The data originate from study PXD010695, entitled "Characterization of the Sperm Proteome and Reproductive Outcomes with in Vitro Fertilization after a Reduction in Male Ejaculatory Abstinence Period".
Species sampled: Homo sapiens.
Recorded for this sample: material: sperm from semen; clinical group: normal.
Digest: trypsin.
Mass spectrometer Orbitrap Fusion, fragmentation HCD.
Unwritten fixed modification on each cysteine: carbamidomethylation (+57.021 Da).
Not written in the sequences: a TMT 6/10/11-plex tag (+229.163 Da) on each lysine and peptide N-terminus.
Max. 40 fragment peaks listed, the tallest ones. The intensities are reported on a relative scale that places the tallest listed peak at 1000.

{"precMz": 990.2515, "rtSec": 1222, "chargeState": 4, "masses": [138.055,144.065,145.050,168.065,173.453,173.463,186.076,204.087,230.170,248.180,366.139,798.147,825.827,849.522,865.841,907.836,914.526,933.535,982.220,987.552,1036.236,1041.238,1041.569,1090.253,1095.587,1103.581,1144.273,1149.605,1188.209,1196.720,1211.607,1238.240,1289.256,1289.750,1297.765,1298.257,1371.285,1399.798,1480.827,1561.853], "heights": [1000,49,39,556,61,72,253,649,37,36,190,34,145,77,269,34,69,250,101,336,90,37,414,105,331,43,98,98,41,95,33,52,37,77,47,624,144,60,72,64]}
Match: no reliable match